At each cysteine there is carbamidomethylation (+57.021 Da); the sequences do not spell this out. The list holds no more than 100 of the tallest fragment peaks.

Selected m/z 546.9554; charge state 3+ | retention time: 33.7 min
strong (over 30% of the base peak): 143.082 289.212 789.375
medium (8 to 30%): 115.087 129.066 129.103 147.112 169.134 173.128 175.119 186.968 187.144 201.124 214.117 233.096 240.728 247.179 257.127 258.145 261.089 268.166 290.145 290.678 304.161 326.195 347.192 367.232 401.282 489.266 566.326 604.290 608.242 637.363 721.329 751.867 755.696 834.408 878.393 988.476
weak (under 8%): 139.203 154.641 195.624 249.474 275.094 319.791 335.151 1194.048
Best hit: AAAPVAVAGAAGGADAAAEK
Estimated confidence: 90%
Runners-up: none close
Molecular formula: C69H115N21O25
Theoretical neutral mass: 1637.8373 Da
Matched intensity: 35%
Bond coverage: 8 of 19
Protein match: Large ribosomal subunit protein bL12 (rplL, P66061)
Measured neutral mass: 1637.844 Da
Order not shown by the fragments: P4-A8, G9-A11, G12-A14, A18-E19
Fragment ions:
ion	m/z
a2	115.087
y1-H2O	129.103
b2	143.082
y1	147.112
b3	214.117
y2-H2O	258.145
int(APV)	268.166
y3	347.192
int(PVAV)	367.232
y5	489.266
y6	604.290
y9	789.375
y12	988.476

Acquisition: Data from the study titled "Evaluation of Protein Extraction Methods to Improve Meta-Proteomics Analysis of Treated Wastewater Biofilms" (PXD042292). Proteins were digested with trypsin. Instrument: Q Exactive HF.